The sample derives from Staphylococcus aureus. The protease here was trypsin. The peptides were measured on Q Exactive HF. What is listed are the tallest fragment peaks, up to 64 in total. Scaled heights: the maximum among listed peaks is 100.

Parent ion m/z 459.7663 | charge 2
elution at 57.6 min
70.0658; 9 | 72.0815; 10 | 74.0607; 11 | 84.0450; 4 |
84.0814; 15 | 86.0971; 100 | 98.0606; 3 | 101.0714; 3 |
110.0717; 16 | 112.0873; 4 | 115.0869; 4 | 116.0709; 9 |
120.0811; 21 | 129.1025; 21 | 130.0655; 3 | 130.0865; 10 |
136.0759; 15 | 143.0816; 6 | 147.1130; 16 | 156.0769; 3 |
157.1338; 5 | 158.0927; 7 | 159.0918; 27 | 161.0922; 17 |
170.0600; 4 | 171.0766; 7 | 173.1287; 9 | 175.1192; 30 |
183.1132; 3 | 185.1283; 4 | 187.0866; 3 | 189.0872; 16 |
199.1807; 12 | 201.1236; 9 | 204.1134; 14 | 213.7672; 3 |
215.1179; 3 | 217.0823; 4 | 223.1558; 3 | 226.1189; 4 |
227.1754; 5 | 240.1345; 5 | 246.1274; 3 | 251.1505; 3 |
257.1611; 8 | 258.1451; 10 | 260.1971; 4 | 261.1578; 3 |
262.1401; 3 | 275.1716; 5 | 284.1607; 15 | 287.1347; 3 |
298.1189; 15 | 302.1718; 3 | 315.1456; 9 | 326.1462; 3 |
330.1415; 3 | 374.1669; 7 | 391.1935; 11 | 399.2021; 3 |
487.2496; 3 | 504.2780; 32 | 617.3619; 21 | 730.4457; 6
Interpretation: TSLLISER
Estimated probability: 0.70
Other candidates: -
Neutral mass: 917.518 Da
Labelled peaks:
m/z 74.0607: a1
m/z 84.0450: E-H2O immonium
m/z 86.0971: L/I immonium
m/z 112.0873: R-NH3 immonium
m/z 158.0927: y1-NH3
m/z 161.0922: a2
m/z 171.0766: b2-H2O
m/z 173.1287: int(SL-CO)
m/z 175.1192: y1
m/z 183.1132: int(SL-H2O)
m/z 189.0872: b2
m/z 199.1807: int(LL-CO)
m/z 201.1236: int(SL)
m/z 217.0823: int(SE)
m/z 227.1754: int(LL)
m/z 284.1607: b3-H2O
m/z 287.1347: y2-NH3
m/z 302.1718: b3
m/z 374.1669: y3-NH3
m/z 391.1935: y3
m/z 487.2496: y4-NH3
m/z 504.2780: y4
m/z 617.3619: y5
m/z 730.4457: y6